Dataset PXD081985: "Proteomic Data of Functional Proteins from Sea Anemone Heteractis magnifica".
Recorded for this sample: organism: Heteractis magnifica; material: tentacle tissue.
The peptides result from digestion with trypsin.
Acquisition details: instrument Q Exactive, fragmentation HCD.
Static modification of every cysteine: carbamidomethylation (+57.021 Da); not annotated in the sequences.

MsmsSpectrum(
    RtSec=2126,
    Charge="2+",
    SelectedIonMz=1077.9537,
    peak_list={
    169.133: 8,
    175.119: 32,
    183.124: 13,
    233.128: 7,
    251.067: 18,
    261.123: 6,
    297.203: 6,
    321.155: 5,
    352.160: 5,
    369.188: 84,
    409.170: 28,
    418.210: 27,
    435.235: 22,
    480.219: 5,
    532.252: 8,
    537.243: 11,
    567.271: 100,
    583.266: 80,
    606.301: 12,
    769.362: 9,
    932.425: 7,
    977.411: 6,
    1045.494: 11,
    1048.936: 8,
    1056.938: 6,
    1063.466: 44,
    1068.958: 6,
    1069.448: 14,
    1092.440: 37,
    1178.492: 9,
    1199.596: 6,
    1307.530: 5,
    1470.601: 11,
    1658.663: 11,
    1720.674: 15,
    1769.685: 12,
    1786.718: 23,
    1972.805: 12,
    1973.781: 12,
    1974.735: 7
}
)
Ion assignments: 175.12 y_1 +R; 435.24 y_3 +PY; 606.30 y_5 +GN; 769.36 y_6 +Y; 932.43 y_7 +Y; 1063.47 y_8 +M; 1178.49 y_9 +D; 1307.53 y_10 +E; 1470.60 y_11 +Y; 1658.66 y_13 +GM; 1786.72 y_14 +Q; 183.12 b_1 +(+26.02)-R; 369.19 b_3 +AD; 977.41 b_8; 1092.44 b_9 +D; 1720.67 b_14; 321.16 y_2-NH3; 418.21 y_3-NH3; 532.25 y_4-NH3; 1769.69 y_14-NH3; 352.16 b_3-NH3; 480.22 b_4-NH3; 537.24 b_5-NH3; 1069.45 parent-NH3 2+; 233.13 int(PY-CO); 261.12 int(PY)
Possible sequences:
1. (+26.02)-RADQGMYEDMYYGNPYR (90%)
Mods: an acetaldehyde adduct on the N-terminus
Theoretical neutral mass: 2153.8935 Da
Precursor error: -0.3 ppm
Intensity explained: 59%
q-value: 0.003
Observed mass: 2153.893 Da
Residues the ladder does not order: A2-D3, G5-M6, G13-N14, P15-Y16